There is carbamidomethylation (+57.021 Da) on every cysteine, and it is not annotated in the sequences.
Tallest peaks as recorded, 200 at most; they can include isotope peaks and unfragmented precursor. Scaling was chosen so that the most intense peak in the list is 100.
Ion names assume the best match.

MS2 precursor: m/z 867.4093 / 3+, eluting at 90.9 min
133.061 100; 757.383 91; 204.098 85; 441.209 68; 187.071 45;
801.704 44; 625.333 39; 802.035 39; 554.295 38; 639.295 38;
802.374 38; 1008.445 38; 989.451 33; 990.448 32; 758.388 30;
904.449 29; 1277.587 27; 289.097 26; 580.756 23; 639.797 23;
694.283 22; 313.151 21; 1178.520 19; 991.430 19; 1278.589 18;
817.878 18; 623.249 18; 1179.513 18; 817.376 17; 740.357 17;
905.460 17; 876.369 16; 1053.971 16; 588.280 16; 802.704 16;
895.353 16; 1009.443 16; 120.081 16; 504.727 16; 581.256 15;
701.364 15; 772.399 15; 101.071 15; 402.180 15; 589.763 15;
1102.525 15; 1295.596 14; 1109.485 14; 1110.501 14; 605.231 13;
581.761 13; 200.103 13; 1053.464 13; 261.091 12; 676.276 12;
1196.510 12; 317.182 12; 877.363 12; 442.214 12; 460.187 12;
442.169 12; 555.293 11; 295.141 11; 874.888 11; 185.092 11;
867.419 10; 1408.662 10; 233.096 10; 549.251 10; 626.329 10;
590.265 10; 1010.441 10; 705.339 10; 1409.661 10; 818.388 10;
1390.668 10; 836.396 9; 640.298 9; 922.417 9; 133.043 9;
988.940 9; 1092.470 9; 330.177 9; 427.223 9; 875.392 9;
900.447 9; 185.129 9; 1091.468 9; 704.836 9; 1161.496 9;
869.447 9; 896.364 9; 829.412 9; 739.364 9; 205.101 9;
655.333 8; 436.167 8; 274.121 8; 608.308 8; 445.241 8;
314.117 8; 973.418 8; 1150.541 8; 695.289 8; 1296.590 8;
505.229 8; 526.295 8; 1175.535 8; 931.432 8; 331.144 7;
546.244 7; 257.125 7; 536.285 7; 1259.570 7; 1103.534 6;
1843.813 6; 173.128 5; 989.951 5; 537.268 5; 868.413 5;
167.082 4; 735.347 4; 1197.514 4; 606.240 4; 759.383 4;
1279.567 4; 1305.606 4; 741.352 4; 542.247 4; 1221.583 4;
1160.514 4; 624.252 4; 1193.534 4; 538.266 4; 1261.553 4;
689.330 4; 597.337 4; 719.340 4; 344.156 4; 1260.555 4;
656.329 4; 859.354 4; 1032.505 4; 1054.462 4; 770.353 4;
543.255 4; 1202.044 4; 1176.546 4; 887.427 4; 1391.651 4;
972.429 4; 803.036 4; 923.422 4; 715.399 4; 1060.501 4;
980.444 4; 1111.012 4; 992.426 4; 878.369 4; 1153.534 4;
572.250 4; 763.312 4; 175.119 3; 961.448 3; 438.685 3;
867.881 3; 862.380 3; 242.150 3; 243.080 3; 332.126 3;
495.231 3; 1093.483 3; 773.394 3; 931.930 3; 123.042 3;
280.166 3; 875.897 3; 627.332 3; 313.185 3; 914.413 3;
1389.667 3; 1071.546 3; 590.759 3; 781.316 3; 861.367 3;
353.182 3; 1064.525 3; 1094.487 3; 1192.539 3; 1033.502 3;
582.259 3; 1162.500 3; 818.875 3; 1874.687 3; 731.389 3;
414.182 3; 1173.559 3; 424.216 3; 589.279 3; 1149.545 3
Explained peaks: y1 133.061, y7 757.383, y2 204.098, internal PSQQ 441.209, y2-NH3 187.071, internal PSQQIA 625.333, internal PSQQI 554.295, b9 1008.445, y7 M+1 758.388, y8 904.449, b12-H2O 1277.587, internal CQ 289.097, b6 694.283, internal PSQ 313.151, b11-H2O 1178.520, b9-NH3 991.430, b12-H2O M+1 1278.589, b5 623.249, b11-H2O M+1 1179.513, y7-NH3 740.357, y8 M+1 905.460, b8 895.353, b9 M+1 1009.443, imm. F 120.081, imm. Q 101.071, internal LCQ 402.180, b12 1295.596, b10 1109.485, b5-H2O 605.231, internal AQ 200.103, b2 261.091, b6-H2O 676.276, b11 1196.510, y3 317.182, internal PSQQ M+1 442.214, b4 460.187, b4-H2O 442.169, internal PSQQI M+1 555.293, internal PSQ-H2O 295.141, internal PS 185.092, b13 1408.662, a2 233.096, internal LCQF 549.251, b9 M+2 1010.441, b13 M+1 1409.661, b13-H2O 1390.668, imm. C(cam) 133.043, b10-NH3 1092.470, internal IA 185.129, b10-H2O 1091.468, b8 M+1 896.364, y7-H2O 739.364, y2 M+1 205.101, internal CQF 436.167, internal LC 274.121, y4 445.241, b3-H2O 314.117, b6 M+1 695.289, b12 M+1 1296.590, y10-NH3 1175.535, internal MAQ 331.144, internal QQ 257.125, b16 1843.813, internal PS-H2O 167.082, b11 M+1 1197.514, b5-H2O M+1 606.240, y11 1305.606, b5 M+1 624.252, y10 M+1 1193.534, internal SQQ 344.156, y9 1032.505, y10-NH3 M+1 1176.546, y8-NH3 887.427, b13-NH3 1391.651, a9 980.444, b9-NH3 M+1 992.426, b7-H2O 763.312, internal QI 242.150, b2-H2O 243.080, b3 332.126, b10-NH3 M+1 1093.483, internal QIA 313.185, b7 781.316, b10-NH3 M+2 1094.487, y10 1192.539, y9 M+1 1033.502
Likeliest peptide: EMAQYASNITSVLCQFPSQQIAN
Estimated probability: 99%
Error: +0.5 ppm
Matched intensity: 57%
Backbone bonds with an ion: 19 of 22
Protein match: Acetyl-CoA carboxylase 1 (Acaca, P11497)
Taxon: Rattus norvegicus
Specificity: one end was not made by the enzyme

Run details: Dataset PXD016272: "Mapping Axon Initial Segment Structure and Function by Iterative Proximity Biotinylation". The biological material was derived from Rattus norvegicus. The sample: strain: Sprague-Dawley; material: primary hippocampal neurons; extract: streptavidin pull-down of biotinylated proteins. The digestion used trypsin. Frag. method: HCD.